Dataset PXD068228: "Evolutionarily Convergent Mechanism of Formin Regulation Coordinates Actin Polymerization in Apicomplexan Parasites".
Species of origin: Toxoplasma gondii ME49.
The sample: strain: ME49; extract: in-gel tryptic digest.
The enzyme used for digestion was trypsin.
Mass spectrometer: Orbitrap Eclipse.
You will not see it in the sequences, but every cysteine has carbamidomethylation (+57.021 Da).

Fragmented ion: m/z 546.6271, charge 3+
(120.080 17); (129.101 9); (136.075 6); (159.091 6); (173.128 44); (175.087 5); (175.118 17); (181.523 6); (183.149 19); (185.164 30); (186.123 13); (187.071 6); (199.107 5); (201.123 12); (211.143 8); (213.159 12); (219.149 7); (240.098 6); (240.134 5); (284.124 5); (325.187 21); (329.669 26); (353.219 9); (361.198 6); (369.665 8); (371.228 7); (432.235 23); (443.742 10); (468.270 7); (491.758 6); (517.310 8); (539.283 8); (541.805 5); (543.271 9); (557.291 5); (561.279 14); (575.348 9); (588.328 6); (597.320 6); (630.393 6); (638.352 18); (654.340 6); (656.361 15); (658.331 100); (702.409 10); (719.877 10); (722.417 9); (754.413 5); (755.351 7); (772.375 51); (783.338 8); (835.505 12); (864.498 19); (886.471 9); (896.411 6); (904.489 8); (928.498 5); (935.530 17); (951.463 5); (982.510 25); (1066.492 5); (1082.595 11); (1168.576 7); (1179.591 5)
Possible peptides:
* VLGTVGEPINPEAWR (near certain)
Precursor mass error: +1.3 ppm
Source protein: Acetyl-coenzyme A synthetase (TGME49_266640, A0A125YT21)
Measured neutral mass: 1636.859 Da
Residues the ladder does not order: V1-L2, G3-T4, G6-E7, P8-I9
Peak identities:
y1 175.118
y2 361.198
y3 432.235
y4 561.279
y5 658.331
y5^2 329.669
y6 772.375
y8 982.510
y8^2 491.758
y10 1168.576
b2 213.159
b4 371.228
b7 656.361
y4-H2O 543.271
y6-NH3 755.351
b4-H2O 353.219
b7-H2O 638.352
a2 185.164
internal TV-CO 173.128
internal PI-CO 183.149
internal GE 187.071
internal TV 201.123
internal PI 211.143
internal GEP 284.124
internal PIN 325.187
imm(W) 159.091